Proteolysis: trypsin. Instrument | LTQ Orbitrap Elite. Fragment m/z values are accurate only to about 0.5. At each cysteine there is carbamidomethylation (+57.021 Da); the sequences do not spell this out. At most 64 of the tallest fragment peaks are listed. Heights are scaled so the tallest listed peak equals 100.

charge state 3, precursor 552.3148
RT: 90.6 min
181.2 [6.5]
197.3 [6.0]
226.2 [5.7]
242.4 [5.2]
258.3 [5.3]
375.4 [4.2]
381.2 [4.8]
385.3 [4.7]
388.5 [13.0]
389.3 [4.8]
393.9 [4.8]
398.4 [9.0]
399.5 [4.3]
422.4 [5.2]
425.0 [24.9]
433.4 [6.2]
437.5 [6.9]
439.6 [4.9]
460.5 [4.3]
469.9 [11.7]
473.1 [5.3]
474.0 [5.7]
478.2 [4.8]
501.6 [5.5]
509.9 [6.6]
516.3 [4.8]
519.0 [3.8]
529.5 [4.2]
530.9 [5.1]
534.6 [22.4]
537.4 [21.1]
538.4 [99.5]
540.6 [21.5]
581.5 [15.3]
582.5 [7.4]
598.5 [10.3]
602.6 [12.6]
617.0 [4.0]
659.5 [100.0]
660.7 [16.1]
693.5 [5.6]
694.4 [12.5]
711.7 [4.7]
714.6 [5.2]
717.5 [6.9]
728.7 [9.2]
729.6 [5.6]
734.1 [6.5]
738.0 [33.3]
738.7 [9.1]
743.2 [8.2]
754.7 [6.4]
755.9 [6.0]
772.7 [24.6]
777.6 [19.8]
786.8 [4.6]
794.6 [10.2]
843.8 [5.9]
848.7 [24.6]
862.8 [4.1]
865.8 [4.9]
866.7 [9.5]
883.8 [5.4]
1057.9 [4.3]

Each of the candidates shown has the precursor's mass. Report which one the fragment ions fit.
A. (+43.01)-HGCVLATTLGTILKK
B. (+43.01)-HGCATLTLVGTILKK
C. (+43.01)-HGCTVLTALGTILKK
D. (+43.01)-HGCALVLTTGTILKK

Candidate C, (+43.01)-HGCTVLTALGTILKK.

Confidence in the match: high
Annotation: 181.2 b1; 388.5 y3; 422.4 y8^2+; 473.1 y9^2+; 501.6 y4; 529.5 y10^2+; 598.5 b5; 602.6 y5; 659.5 y6; 660.7 y6 13C; 693.5 b6-18; 711.7 b6; 738.0 y14^2+; 754.7 y7-18; 772.7 y7; 794.6 b7-18; 843.8 y8; 1057.9 y10